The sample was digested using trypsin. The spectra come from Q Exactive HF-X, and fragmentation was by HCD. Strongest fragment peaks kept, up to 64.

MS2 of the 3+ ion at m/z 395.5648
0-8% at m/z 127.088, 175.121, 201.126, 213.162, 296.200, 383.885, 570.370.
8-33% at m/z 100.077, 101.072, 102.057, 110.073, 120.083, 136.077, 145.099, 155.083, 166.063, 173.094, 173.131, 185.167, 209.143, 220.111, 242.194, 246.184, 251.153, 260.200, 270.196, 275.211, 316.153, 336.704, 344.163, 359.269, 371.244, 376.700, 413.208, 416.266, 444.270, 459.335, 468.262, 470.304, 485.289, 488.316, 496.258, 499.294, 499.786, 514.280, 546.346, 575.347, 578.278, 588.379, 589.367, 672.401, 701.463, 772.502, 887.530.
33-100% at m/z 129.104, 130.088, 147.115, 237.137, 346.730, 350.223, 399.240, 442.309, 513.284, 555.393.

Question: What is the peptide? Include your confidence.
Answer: RIENPSEVLK
Reliability: 99%

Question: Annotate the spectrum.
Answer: 102.057: imm(E), 127.088: b(2)-NH3++, 129.104: y(1)-H2O, 130.088: y(1)-NH3, 147.115: y(1), 260.200: y(2), 270.196: b(2), 316.153: internal SEV, 336.704: y(6)++, 359.269: y(3), 371.244: a(3), 399.240: b(3), 413.208: internal PSEV, 470.304: y(4)-H2O, 485.289: a(4), 488.316: y(4), 496.258: b(4)-NH3, 513.284: b(4), 575.347: y(5), 672.401: y(6)
Apparently also in the isolation window: VHLPVVK, 2+, precursor 396.27. Ions: 237.137: b(2), 246.184: y(2), 350.223: b(3), 442.309: y(4), 546.346: b(5), 555.393: y(5)